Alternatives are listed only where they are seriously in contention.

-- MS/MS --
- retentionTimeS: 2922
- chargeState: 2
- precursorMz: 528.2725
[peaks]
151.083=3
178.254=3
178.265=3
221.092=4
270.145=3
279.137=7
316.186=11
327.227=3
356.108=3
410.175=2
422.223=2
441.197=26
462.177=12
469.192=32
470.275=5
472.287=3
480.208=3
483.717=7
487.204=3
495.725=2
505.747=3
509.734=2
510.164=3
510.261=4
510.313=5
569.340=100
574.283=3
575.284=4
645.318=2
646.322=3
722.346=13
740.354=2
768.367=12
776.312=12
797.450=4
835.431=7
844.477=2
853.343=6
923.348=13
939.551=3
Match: EEDLPRPSI
Probability: 99%
Mods: none; Formula: C45H74N12O17; Calculated monoisotopic mass: 1054.5295 Da; Share of listed intensity explained: 51%; Protein: Leukocyte-associated immunoglobulin-like receptor 1 (LAIR1, Q6GTX8); Position in protein: 23-31; Protein's organism: Homo sapiens; Precursor neutral mass: 1054.530 Da; Order not shown by the fragments: D3-L4, P7-I9
Fragment ions:
- 316.186: y3
- 472.287: y4
- 569.340: y5
- 797.450: y7
- 487.204: b4
- 740.354: b6
- 356.108: b3-H2O
- 469.192: b4-H2O
- 722.346: b6-H2O

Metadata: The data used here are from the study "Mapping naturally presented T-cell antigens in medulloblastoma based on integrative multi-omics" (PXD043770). The sample material stems from Homo sapiens. No protease was added before measurement. Instrument = Orbitrap Fusion Lumos; fragmentation = CID.